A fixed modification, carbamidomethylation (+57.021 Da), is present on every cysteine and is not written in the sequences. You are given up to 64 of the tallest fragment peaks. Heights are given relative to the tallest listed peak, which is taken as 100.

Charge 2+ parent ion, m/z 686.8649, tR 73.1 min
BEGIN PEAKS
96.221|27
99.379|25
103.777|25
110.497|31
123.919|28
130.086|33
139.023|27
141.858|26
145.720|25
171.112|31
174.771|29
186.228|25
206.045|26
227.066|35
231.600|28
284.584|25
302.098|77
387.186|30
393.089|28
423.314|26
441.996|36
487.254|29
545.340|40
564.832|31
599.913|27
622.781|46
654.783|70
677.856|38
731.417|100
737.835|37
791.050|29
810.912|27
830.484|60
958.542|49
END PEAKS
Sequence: EDGLQVWRIEK
Chance of being right: 0.99
Modifications: none
Intensity explained: 38%
Bonds covered: 6 of 10
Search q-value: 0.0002
Protein match: Scinderin like a (scinla, A0A671V506)
Location: 15-25
Species: Sparus aurata
Measured neutral mass: 1371.715 Da
Order not shown by the fragments: E1-D2, R8-K11
Peak labels: y1-NH3 (130.09), b2-H2O (227.07), b3 (302.10), y4 (545.34), y9²⁺ (564.83), prec-H2O²⁺ (677.86), y5 (731.42), y6 (830.48), y7 (958.54)

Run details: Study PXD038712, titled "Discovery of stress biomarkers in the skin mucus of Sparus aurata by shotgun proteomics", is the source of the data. Derived from Sparus aurata. Cleaved with trypsin. Recorded on Q Exactive.